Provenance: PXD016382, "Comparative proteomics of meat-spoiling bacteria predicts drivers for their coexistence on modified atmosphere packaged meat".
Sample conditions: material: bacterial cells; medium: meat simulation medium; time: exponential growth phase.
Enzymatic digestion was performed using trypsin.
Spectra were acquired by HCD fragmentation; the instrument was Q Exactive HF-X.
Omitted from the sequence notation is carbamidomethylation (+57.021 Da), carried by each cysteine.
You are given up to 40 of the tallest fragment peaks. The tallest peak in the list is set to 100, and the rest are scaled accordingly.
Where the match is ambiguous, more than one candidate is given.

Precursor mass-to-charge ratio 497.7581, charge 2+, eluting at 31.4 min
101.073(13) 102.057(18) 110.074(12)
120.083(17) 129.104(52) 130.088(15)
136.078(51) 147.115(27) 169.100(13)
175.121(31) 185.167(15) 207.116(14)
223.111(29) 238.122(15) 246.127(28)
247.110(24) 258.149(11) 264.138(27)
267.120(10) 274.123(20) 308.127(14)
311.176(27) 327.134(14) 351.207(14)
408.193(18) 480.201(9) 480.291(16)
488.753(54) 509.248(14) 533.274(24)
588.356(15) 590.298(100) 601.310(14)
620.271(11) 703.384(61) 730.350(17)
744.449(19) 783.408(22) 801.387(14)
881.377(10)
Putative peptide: QYLGGSVDR
Certainty: 0.99
Also possible: none found
Molecular formula: C42H67N13O15 | Precursor mass error: +13.8 ppm | Matched intensity: 41% | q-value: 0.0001 | Observed mass: 993.502 Da | Order not shown by the fragments: Q1-Y2, G5-D8
Peak labels: 101.073 a1; 136.078 imm Y; 175.121 y1; 264.138 a2; 274.123 b2-H2O; 488.753 p-H2O^2+; 533.274 y5; 590.298 y6; 703.384 y7